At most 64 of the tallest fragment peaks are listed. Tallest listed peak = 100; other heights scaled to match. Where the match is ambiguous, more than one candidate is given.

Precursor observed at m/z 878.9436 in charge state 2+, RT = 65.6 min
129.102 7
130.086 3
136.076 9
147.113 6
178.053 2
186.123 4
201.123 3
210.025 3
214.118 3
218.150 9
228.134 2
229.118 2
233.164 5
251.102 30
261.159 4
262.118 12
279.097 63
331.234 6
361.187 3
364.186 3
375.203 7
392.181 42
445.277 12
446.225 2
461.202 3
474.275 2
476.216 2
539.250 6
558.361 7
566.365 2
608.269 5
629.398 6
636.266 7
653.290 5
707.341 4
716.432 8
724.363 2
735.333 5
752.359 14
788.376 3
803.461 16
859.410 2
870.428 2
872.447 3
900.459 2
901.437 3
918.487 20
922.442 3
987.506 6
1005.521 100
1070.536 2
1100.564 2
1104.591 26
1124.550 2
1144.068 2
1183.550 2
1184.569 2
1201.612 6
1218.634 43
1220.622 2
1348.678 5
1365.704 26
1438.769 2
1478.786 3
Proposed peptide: DYLFNVSDSSALNLAK (confident)
Mods: none; Elemental formula: C78H121N19O27; Intensity explained: 90%; Backbone bonds with an ion: 14 of 15; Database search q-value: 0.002; Organism: Homo sapiens; Neutral mass: 1755.873 Da; Specificity: one end was not made by the enzyme
Fragment assignments:
129.102 7 y1-H2O
130.086 3 y1-NH3
136.076 9 immonium Y
147.113 6 y1
178.053 2 unassigned
186.123 4 internal-NV-CO
201.123 3 y2-NH3
210.025 3 unassigned
214.118 3 internal-NV
218.150 9 y2
228.134 2 internal-LN
229.118 2 unassigned
233.164 5 internal-LF-CO
251.102 30 a2
261.159 4 internal-LF
262.118 12 internal-FN
279.097 63 b2
331.234 6 y3
361.187 3 internal-FNV
364.186 3 a3
375.203 7 internal-LFN
392.181 42 b3
445.277 12 y4
446.225 2 unassigned
461.202 3 unassigned
474.275 2 unassigned
476.216 2 unassigned
539.250 6 b4
558.361 7 y5
566.365 2 unassigned
608.269 5 unassigned
629.398 6 y6
636.266 7 b5-NH3
653.290 5 b5
707.341 4 unassigned
716.432 8 y7
724.363 2 a6
735.333 5 b6-NH3
752.359 14 b6
788.376 3 unassigned
803.461 16 y8
859.410 2 unassigned
870.428 2 precursor-NH3++
872.447 3 unassigned
900.459 2 unassigned
901.437 3 unassigned
918.487 20 y9
922.442 3 unassigned
987.506 6 y10-H2O
1005.521 100 y10
1070.536 2 unassigned
1100.564 2 unassigned
1104.591 26 y11
1124.550 2 unassigned
1144.068 2 unassigned
1183.550 2 unassigned
1184.569 2 unassigned
1201.612 6 y12-NH3
1218.634 43 y12
1220.622 2 unassigned
1348.678 5 y13-NH3
1365.704 26 y13
1438.769 2 unassigned
1478.786 3 y14

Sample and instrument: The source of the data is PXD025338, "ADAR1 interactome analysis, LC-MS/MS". The sample is from Homo sapiens. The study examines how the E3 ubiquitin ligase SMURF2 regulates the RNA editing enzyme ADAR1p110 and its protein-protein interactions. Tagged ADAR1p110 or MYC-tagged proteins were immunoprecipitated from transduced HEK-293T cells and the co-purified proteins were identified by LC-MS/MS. Experimental condition: strain: HEK-293T; material: cells. The digestion used trypsin. Fragmentation by HCD; spectra measured on Q Exactive.